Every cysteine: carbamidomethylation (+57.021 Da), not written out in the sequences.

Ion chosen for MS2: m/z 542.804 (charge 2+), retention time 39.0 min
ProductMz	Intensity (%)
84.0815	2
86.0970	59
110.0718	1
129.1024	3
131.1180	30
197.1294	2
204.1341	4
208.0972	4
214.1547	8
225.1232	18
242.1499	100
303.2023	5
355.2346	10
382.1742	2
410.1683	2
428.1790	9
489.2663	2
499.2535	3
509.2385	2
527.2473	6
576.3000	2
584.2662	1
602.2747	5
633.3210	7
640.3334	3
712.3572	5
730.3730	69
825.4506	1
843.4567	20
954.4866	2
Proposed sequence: LQLPGSGEVGK, probability 99%
Molecular formula: C47H81N13O16 | Explained intensity: 86% | Order not shown by the fragments: L1-Q2, G7-E8, G10-K11
Explained peaks: b(2)+ = 242.1499, y(8)+ = 730.3730, immonium L/I = 86.0970, y(9)+ = 843.4567, b(2)-NH3+ = 225.1232, b(3)+ = 355.2346, internal PGSGE = 428.1790, a(2)+ = 214.1547, y(7)+ = 633.3210, internal PGSGEV = 527.2473, y(8)-H2O+ = 712.3572, y(3)+ = 303.2023, y(2)+ = 204.1341, y(1)-H2O+ = 129.1024, y(5)+ = 489.2663, y(6)+ = 576.3000, y(10)-NH3+ = 954.4866, immonium K-NH3 = 84.0815, y(9)-H2O+ = 825.4506

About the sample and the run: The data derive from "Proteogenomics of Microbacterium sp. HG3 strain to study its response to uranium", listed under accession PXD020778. The sample material stems from Microbacterium sp. Recorded for this sample: strain: HG3. For digestion, trypsin was used. Analysis was carried out on Q Exactive HF.